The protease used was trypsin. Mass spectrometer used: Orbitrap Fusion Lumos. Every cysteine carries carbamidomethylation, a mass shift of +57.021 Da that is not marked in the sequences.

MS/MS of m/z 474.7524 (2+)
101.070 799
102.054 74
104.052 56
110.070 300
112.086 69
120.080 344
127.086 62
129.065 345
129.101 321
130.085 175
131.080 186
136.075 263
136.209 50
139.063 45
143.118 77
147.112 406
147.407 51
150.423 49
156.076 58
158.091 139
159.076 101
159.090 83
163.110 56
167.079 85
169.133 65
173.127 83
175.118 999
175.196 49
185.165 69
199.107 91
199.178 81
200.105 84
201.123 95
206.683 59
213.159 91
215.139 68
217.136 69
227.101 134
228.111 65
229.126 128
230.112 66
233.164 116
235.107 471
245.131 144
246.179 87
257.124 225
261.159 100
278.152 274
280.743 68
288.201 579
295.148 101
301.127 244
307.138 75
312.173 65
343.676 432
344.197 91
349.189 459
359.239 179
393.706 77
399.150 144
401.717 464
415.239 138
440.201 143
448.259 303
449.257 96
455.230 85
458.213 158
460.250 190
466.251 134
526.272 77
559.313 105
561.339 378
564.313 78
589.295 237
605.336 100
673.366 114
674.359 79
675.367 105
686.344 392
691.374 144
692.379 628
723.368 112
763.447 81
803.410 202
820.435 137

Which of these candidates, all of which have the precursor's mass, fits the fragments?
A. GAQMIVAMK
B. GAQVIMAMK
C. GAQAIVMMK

Answer: A

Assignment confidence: 99%
Peak labels:
a_2: 101.07
immonium M: 104.05
b_2: 129.07
y_1-H2O: 129.10
y_1-NH3: 130.09
y_1: 147.11
a_3: 229.13
b_3: 257.12
y_2: 278.15
internal-MIV: 344.20
y_3: 349.19
y_4: 448.26
y_5: 561.34
y_6: 692.38
y_7-NH3: 803.41
y_7: 820.44